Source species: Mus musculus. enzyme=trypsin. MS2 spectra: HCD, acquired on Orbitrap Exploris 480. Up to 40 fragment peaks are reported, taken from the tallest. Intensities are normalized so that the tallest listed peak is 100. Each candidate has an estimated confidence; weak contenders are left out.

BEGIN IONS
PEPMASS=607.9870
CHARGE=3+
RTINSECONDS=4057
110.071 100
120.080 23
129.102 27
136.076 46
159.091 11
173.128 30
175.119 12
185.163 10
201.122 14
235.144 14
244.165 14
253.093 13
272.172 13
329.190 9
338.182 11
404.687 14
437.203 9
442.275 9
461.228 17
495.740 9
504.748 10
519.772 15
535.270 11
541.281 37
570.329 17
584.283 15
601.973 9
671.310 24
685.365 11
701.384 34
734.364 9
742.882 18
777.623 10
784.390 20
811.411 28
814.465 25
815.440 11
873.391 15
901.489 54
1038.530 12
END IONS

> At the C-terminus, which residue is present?
It is arginine (R).

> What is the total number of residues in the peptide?
16 amino acid residues.

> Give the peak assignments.
175.119: y1 | 272.172: y2 | 329.190: y3 | 442.275: y4 | 570.329: y5 | 701.384: y6 | 814.465: y7 | 901.489: y8 | 1038.530: y9 | 519.772: y9^2+ | 685.365: y12^2+ | 742.882: y13^2+ | 811.411: y14^2+ | 541.281: y14^3+ | 201.122: b2 | 338.182: b3 | 671.310: b6 | 784.390: b7 | 461.228: b8^2+ | 504.748: b9^2+ | 734.364: y13-17^2+ | 495.740: b9-18^2+ | 173.128: a2 | 601.973: precursor-18^3+ | 253.093: internal HD | 110.071: Imm-H | 120.080: Imm-F

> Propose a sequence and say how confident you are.
1. SLHDFALHSLMQIGPR, 99%